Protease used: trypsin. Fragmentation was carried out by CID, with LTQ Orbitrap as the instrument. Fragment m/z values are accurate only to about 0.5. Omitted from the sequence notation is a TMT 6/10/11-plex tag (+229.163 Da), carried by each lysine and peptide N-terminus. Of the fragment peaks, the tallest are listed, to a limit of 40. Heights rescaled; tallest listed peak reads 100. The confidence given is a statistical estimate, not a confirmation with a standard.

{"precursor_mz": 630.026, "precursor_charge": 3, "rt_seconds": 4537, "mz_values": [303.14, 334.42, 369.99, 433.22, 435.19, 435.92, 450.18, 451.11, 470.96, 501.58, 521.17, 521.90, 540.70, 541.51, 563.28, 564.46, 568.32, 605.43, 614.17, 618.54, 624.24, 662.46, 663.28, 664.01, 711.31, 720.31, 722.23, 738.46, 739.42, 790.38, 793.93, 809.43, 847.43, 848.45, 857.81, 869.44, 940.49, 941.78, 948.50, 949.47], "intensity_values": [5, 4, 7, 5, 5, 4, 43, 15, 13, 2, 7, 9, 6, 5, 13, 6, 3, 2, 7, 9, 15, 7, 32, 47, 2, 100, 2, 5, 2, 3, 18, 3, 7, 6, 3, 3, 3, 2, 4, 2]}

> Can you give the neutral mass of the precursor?
Taking the proton mass 1.00728 off the m/z and then multiplying by 3 gives 1887.056 Da.

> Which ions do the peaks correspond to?
303.14 y2 | 433.22 y3-NH3 | 450.18 y3 | 451.11 y3 isotope | 470.96 b7²⁺ | 563.28 y4 | 564.46 y4 isotope | 568.32 b3 | 624.24 parent-H2O³⁺ | 662.46 y5 | 663.28 b11²⁺ | 720.31 b12²⁺ | 738.46 b5 | 739.42 b5 isotope | 790.38 y6 | 793.93 b13²⁺ | 847.43 y7 | 869.44 b6 | 940.49 b7 | 948.50 y8 | 949.47 y8 isotope

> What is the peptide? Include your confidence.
{"LPQVAMATGQVLFQR": 0.99}

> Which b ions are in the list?
b3, b5, b6, b7, b11, b12 and b13.

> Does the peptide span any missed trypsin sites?
There are none.